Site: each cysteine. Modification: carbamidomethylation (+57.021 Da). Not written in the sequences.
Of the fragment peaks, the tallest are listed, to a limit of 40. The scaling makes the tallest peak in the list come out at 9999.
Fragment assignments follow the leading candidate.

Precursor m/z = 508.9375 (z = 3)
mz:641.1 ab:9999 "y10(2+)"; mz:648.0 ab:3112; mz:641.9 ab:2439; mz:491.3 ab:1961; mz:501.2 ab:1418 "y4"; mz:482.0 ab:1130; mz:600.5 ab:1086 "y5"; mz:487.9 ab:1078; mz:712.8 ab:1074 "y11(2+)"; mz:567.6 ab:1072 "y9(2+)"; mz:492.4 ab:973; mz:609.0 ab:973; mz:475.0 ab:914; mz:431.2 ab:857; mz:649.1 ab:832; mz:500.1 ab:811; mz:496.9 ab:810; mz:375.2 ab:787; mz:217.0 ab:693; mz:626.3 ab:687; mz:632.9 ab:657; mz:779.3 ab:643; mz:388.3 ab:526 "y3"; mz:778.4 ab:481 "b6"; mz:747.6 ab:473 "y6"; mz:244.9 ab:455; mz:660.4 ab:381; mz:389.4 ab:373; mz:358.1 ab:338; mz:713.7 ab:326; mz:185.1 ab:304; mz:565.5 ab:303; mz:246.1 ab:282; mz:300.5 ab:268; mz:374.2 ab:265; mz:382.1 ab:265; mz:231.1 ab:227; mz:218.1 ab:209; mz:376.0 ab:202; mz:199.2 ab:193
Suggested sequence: TE(me)M(ox)E(me)NEFVLIKK (possible); alternatively TE(me)M(ox)ENE(me)FVLIKK (unlikely); alternatively TEM(ox)E(me)NE(me)FVLIKK (unlikely)
Localization is not certain.
Source protein: Keratin, type II cytoskeletal 8 (KRT8, P05787); Location: 187-198

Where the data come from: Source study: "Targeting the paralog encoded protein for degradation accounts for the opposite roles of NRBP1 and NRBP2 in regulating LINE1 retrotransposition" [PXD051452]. Organism: Homo sapiens. Digestion enzyme: trypsin. MS2 resolution: low (0.5 m/z tolerance).